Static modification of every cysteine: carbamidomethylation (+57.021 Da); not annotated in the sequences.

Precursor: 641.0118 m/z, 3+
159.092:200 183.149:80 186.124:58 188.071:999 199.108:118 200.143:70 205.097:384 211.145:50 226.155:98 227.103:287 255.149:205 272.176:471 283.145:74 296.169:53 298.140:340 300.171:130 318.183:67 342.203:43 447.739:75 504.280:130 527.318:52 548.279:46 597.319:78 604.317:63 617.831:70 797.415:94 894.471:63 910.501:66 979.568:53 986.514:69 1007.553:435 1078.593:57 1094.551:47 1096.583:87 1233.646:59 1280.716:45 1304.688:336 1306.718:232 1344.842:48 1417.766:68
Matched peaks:
318.183: y2
226.155: b2
797.415: b8
894.471: b9
447.739: b9++
1007.553: b10
504.280: b10++
1233.646: b12
1304.688: b13
1417.766: b14
300.171: y2-H2O
298.140: internal PEA
159.092: W immonium
Likeliest peptide: PKAKGGEEPLPEAIWWL
Posterior probability: 99%
Competing matches: n/a
Molecular formula: C92H137N21O24; Monoisotopic mass: 1920.0145 Da; Precursor mass error: -0.5 ppm; Intensity explained: 35%; Bond coverage: 8 of 16; From protein: Probable citrate synthase, mitochondrial (cts-1, P34575); Observed mass: 1920.014 Da; Stretches of unproven order: P1-K2, A3-E8, P11-E12, W16-L17

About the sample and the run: Species sampled: Caenorhabditis elegans. Conditions of this sample: strain: syp-4::ha(ie29); gfp::cosa-1(meIs8); genotype: HA-tagged SYP-4, GFP-tagged COSA-1; material: meiotic nuclei from germline; time: young adult (48 hours after L1); medium: peptone-enriched nematode growth medium with E. coli OP50; treatment: bait: anti-HA antibody (SYP-4::HA); extract: anti-HA immunoprecipitation, in-gel digestion. Digestion protease: chymotrypsin.